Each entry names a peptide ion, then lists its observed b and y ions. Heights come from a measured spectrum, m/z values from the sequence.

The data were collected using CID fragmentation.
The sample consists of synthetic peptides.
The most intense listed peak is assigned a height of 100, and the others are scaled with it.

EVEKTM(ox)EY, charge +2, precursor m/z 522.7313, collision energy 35
<pre>
	[182.081:83] = y1
	[229.118:12] = b2
	[294.155:8] = b5++
	[311.124:33] = y2
	[358.161:8] = b3
	[367.673:4] = b6++
	[408.676:25] = y6++
	[432.194:21] = b7++
	[458.159:33] = y3
	[559.207:83] = y4
	[687.302:100] = y5
	[734.339:8] = b6
	[816.344:50] = y6
	[863.382:17] = b7
</pre>

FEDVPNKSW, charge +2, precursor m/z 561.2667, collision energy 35
<pre>
	[205.097:6] = y1
	[277.118:17] = b2
	[292.129:5] = y2
	[316.164:1] = y5++
	[392.145:24] = b3
	[420.224:1] = y3
	[459.222:1] = b8++
	[487.733:10] = y8++
	[491.214:42] = b4
	[534.267:2] = y4
	[631.320:100] = y5
	[730.388:7] = y6
	[830.404:4] = b7
	[845.415:25] = y7
	[917.436:13] = b8
</pre>

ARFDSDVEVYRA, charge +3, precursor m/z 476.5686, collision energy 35
<pre>
	[228.146:1] = b2
	[246.156:13] = y2
	[254.648:13] = y4++
	[319.169:21] = y5++
	[346.654:7] = b6++
	[368.703:18] = y6++
	[375.214:3] = b3
	[396.188:100] = b7++
	[409.219:75] = y3
	[426.217:3] = y7++
	[460.709:72] = b8++
	[469.733:10] = y8++
	[490.241:2] = b4
	[508.288:74] = y4
	[510.243:59] = b9++
	[527.246:2] = y9++
	[577.273:18] = b5
	[591.775:13] = b10++
	[637.330:67] = y5
	[669.826:29] = b11++
	[692.300:26] = b6
	[736.399:2] = y6
	[791.368:31] = b7
	[920.411:24] = b8
</pre>

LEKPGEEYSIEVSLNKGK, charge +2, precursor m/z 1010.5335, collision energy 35
<pre>
	[371.229:6] = b3
	[446.272:4] = y4
	[517.245:2] = b9++
	[525.303:4] = b5
	[559.356:8] = y5
	[619.343:6] = y11++
	[646.388:19] = y6
	[654.346:11] = b6
	[683.864:8] = y12++
	[731.359:2] = b13++
	[745.457:9] = y7
	[748.386:6] = y13++
	[776.896:6] = y14++
	[783.388:17] = b7
	[825.423:34] = y15++
	[844.923:4] = b15++
	[874.499:17] = y8
	[889.470:79] = y16++
	[908.970:6] = b16++
	[937.481:51] = b17++
	[946.452:100] = b8
	[953.991:11] = y17++
	[1033.484:6] = b9
	[1074.615:15] = y10
	[1146.568:4] = b10
	[1237.679:13] = y11
	[1275.610:15] = b11
	[1366.721:19] = y12
	[1374.679:13] = b12
	[1461.711:6] = b13
	[1495.764:4] = y13
	[1552.785:6] = y14
	[1574.795:6] = b14
	[1649.838:77] = y15
	[1688.838:13] = b15
	[1777.933:4] = y16
	[1816.933:6] = b16
</pre>

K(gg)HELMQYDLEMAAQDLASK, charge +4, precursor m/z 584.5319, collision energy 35
<pre>
	[234.145:9] = y2
	[305.182:12] = y3
	[311.669:2] = b4++
	[331.179:8] = y6++
	[366.698:18] = y7++
	[377.189:5] = b5++
	[387.178:2] = b8+++
	[402.217:12] = y8++
	[418.266:9] = y4
	[424.873:4] = b9+++
	[441.219:12] = b6++
	[467.737:23] = y9++
	[509.247:8] = b3
	[511.567:10] = b11+++
	[522.750:9] = b7++
	[532.258:13] = y10++
	[533.293:37] = y5
	[535.246:76] = b12+++
	[558.925:76] = b13+++
	[601.612:6] = b14+++
	[622.331:5] = b4
	[636.806:24] = b9++
	[639.954:14] = b15+++
	[646.314:4] = y12++
	[661.352:64] = y6
	[677.648:11] = b16+++
	[698.327:10] = y18+++
	[701.327:95] = b10++
	[727.845:8] = y13++
	[730.338:11] = b18+++
	[732.389:44] = y7
	[753.371:15] = b5
	[766.847:95] = b11++
	[791.875:8] = y14++
	[802.366:100] = b12++
	[803.426:57] = y8
	[837.884:16] = b13++
	[857.395:2] = y15++
	[881.430:2] = b6
	[901.914:2] = b14++
	[934.466:7] = y9
	[959.427:17] = b15++
	[1015.969:4] = b16++
	[1051.488:2] = b17++
</pre>

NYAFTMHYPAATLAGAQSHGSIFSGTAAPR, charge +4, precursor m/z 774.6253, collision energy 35
<pre>
	[272.172:7] = y2
	[278.114:5] = b2
	[330.177:3] = y7++
	[343.209:12] = y3
	[349.151:5] = b3
	[403.711:8] = y8++
	[414.246:12] = y4
	[460.253:7] = y9++
	[472.572:1] = y14+++
	[496.219:3] = b4
	[514.718:1] = b8++
	[515.294:12] = y5
	[532.280:1] = y11++
	[538.938:3] = y17+++
	[563.245:1] = b9++
	[572.315:33] = y6
	[576.632:1] = y18+++
	[597.267:4] = b5
	[598.763:10] = b10++
	[600.810:4] = y12++
	[610.315:7] = y19+++
	[634.282:8] = b11++
	[644.326:5] = y13++
	[657.673:5] = y21+++
	[659.347:23] = y7
	[678.316:4] = b19+++
	[684.806:21] = b12++
	[690.024:14] = y22+++
	[697.323:4] = b20+++
	[708.355:7] = y14++
	[726.334:22] = b21+++
	[728.307:4] = b6
	[741.348:34] = b13++
	[743.873:19] = y15++
	[744.378:11] = y23+++
	[764.029:69] = b22+++
	[790.065:5] = y24+++
	[805.377:7] = b15++
	[806.416:19] = y8
	[807.903:30] = y17++
	[813.051:22] = b23+++
	[833.745:3] = y25+++
	[840.896:8] = b16++
	[842.062:33] = b24+++
	[861.069:18] = b25+++
	[864.445:8] = y18++
	[865.366:1] = b7
	[867.427:10] = y26+++
	[894.752:27] = b26+++
	[904.925:10] = b17++
	[914.969:5] = y19++
	[916.450:7] = y27+++
	[918.431:10] = b27+++
	[919.500:22] = y9
	[940.129:22] = y28+++
	[942.110:27] = b28+++
	[948.441:5] = b18++
	[950.487:11] = y20++
	[974.461:7] = b29+++
	[986.006:3] = y21++
	[994.484:4] = y29+++
	[1006.532:1] = y10
	[1016.970:1] = b19++
	[1028.429:3] = b8
	[1034.532:3] = y22++
	[1045.481:3] = b20++
	[1063.553:7] = y11
	[1088.997:21] = b21++
	[1145.539:100] = b22++
	[1219.073:14] = b23++
	[1250.114:4] = y25++
	[1262.589:5] = b24++
	[1267.556:3] = b11
	[1368.604:3] = b12
	[1481.688:3] = b13
</pre>

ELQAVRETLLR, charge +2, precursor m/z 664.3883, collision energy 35
<pre>
	[288.203:3] = y2
	[371.193:3] = b3
	[401.287:3] = y3
	[442.230:4] = b4
	[479.296:6] = y8++
	[502.335:21] = y4
	[520.790:1] = b9++
	[541.298:2] = b5
	[543.325:6] = y9++
	[577.332:2] = b10++
	[599.867:100] = y10++
	[631.377:18] = y5
	[697.399:6] = b6
	[787.478:2] = y6
	[826.442:18] = b7
	[886.547:1] = y7
	[927.489:6] = b8
	[957.584:1] = y8
	[1040.573:17] = b9
	[1153.658:44] = b10
</pre>

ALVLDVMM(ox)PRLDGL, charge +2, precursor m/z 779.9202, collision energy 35
<pre>
	[284.197:14] = b3
	[304.150:3] = y3
	[397.281:6] = b4
	[409.215:3] = y7++
	[417.234:3] = y4
	[512.308:13] = b5
	[524.270:3] = y9++
	[571.807:3] = b10++
	[573.336:9] = y5
	[581.783:3] = y10++
	[611.376:23] = b6
	[628.349:10] = b11++
	[638.325:31] = y11++
	[670.388:100] = y6
	[685.862:30] = b12++
	[687.860:27] = y12++
	[714.373:98] = b13++
	[742.417:12] = b7
	[744.402:9] = y13++
	[817.424:2] = y7
	[889.452:60] = b8
	[948.464:50] = y8
	[986.505:9] = b9
	[1047.533:21] = y9
	[1142.606:11] = b10
	[1162.559:43] = y10
	[1255.690:10] = b11
	[1275.644:21] = y11
	[1374.712:2] = y12
</pre>

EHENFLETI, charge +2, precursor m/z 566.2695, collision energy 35
<pre>
	[233.150:57] = y2
	[362.192:19] = y3
	[385.677:2] = b6++
	[396.151:4] = b3
	[450.198:2] = b7++
	[475.276:15] = y4
	[500.722:92] = b8++
	[501.748:57] = y8++
	[510.194:51] = b4
	[622.345:4] = y5
	[657.263:19] = b5
	[770.347:40] = b6
	[899.389:100] = b7
	[1000.437:34] = b8
</pre>

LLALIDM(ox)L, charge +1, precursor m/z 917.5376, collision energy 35
<pre>
	[279.137:4] = y2
	[298.213:17] = b3
	[394.164:20] = y3
	[411.297:50] = b4
	[507.248:35] = y4
	[524.381:65] = b5
	[620.332:61] = y5
	[639.408:41] = b6
	[691.370:68] = y6
	[786.443:100] = b7
	[804.454:11] = y7
</pre>

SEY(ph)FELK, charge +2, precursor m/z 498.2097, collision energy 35
<pre>
	[147.113:2] = y1
	[217.082:19] = b2
	[260.197:21] = y2
	[389.239:6] = y3
	[390.172:1] = y5++
	[454.694:4] = y6++
	[460.112:12] = b3
	[536.308:14] = y4
	[607.180:4] = b4
	[736.223:18] = b5
	[779.338:100] = y5
	[849.307:8] = b6
	[908.380:2] = y6
</pre>

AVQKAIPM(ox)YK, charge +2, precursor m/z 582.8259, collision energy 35
<pre>
	[171.113:4] = b2
	[299.171:15] = b3
	[310.176:6] = y2
	[427.266:8] = b4
	[428.241:2] = b8++
	[433.744:4] = y7++
	[457.212:13] = y3
	[498.303:34] = b5
	[509.773:2] = b9++
	[547.307:6] = y9++
	[554.264:100] = y4
	[611.388:42] = b6
	[667.348:30] = y5
	[738.385:68] = y6
	[855.476:4] = b8
	[866.480:32] = y7
	[994.539:8] = y8
	[1018.539:4] = b9
</pre>

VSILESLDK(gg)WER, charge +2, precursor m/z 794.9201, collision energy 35
<pre>
	[300.192:7] = b3
	[304.162:10] = y2
	[413.276:18] = b4
	[480.749:5] = y6++
	[490.241:37] = y3
	[524.265:15] = y7++
	[542.318:13] = b5
	[550.303:4] = b9++
	[588.786:6] = y8++
	[629.350:10] = b6
	[643.343:7] = b10++
	[645.328:31] = y9++
	[701.870:29] = y10++
	[707.864:7] = b11++
	[732.379:56] = y4
	[742.435:7] = b7
	[745.386:25] = y11++
	[847.406:80] = y5
	[857.461:19] = b8
	[960.490:36] = y6
	[1047.522:100] = y7
	[1099.599:27] = b9
	[1176.564:63] = y8
	[1285.679:14] = b10
	[1289.648:18] = y9
	[1402.733:2] = y10
	[1414.721:20] = b11
</pre>

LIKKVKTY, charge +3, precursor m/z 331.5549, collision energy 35
<pre>
	[182.081:8] = y1
	[227.175:7] = b2
	[242.186:10] = b4++
	[255.650:9] = y4++
	[283.129:7] = y2
	[291.721:4] = b5++
	[319.697:15] = y5++
	[355.270:2] = b3
	[355.768:20] = b6++
	[383.745:89] = y6++
	[406.292:15] = b7++
	[411.224:9] = y3
	[440.287:100] = y7++
	[483.365:4] = b4
	[510.292:6] = y4
	[638.387:10] = y5
</pre>